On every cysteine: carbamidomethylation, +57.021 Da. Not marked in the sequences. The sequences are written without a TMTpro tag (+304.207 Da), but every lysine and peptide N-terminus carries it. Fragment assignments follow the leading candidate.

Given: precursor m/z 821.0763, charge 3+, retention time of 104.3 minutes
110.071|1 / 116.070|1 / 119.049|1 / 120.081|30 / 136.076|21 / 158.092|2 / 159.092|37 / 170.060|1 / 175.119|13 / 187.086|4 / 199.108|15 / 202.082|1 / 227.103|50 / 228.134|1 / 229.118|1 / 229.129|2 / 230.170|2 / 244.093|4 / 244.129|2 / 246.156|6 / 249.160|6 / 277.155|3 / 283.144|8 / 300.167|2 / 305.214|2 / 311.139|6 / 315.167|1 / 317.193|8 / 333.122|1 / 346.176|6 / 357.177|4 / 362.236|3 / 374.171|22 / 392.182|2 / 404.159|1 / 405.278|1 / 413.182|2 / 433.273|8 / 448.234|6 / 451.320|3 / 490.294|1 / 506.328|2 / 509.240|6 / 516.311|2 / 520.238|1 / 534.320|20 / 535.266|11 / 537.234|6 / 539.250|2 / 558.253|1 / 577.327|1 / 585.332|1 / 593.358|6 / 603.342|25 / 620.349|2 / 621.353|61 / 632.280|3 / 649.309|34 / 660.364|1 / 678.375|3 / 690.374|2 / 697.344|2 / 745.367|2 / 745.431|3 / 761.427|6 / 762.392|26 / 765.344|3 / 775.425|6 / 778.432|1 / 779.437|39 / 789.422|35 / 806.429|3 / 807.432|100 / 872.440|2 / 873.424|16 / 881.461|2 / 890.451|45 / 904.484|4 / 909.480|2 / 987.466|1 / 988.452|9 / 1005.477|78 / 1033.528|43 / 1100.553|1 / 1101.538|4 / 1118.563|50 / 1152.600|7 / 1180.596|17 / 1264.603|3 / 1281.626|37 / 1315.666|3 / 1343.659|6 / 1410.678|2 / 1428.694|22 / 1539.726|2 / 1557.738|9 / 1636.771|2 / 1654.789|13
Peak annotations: 175.119 y1 | 246.156 y2 | 317.193 y3 | 448.234 y4 | 535.266 y5 | 649.309 y6 | 762.392 y7 | 890.451 y8 | 1005.477 y9 | 1118.563 y10 | 1281.626 y11 | 1428.694 y12 | 1557.738 y13 | 1654.789 y14 | 362.236 b1 | 433.273 b2 | 534.320 b3 | 621.353 b4 | 807.432 b5 | 904.484 b6 | 1033.528 b7 | 1180.596 b8 | 1343.659 b9 | 158.092 y1-NH3 | 229.129 y2-NH3 | 300.167 y3-NH3 | 632.280 y6-NH3 | 745.367 y7-NH3 | 872.440 y8-H2O | 873.424 y8-NH3 | 987.466 y9-H2O | 988.452 y9-NH3 | 1100.553 y10-H2O | 1101.538 y10-NH3 | 1264.603 y11-NH3 | 1410.678 y12-H2O | 1539.726 y13-H2O | 1636.771 y14-H2O | 516.311 b3-H2O | 603.342 b4-H2O | 789.422 b5-H2O | 405.278 a2 | 506.328 a3 | 593.358 a4 | 779.437 a5 | 1152.600 a8 | 1315.666 a9 | 199.108 int PE-CO | 202.082 int NS | 227.103 int PE | 228.134 int LN | 229.118 int ID | 244.093 int DQ | 249.160 int YI-CO | 277.155 int YI | 283.144 int FY-CO | 311.139 int FY | 315.167 int LNS | 333.122 int NSM | 357.177 int IDQ | 374.171 int PEF | 392.182 int YID | 404.159 int NSMA | 413.182 int WPE | 520.238 int YIDQ | 537.234 int PEFY | 539.250 int FYID | 765.344 int PEFYID | 120.081 F immonium | 136.076 Y immonium | 159.092 W immonium | 305.214 whole tag
Suggested sequence: GATSWPEFYIDQLNSMAAR [near certain]
Mods: only the fixed ones; Backbone bonds with an ion: 18 of 18; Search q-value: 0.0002; From protein: Disheveled-associated activator of morphogenesis 1 (Daam1, A0A8I6GM04); Protein positions: 98-116; Precursor neutral mass: 2460.207 Da; Order not shown by the fragments: none

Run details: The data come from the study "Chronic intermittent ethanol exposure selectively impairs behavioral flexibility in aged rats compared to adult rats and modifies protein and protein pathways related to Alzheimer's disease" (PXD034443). The sample under study is from Rattus norvegicus. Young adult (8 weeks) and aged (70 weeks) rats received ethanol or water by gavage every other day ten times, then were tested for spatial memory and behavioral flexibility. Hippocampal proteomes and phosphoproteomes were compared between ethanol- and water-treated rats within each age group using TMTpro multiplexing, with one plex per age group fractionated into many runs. Proteins were proteolysed with trypsin. The instrument in this experiment was Q Exactive HF.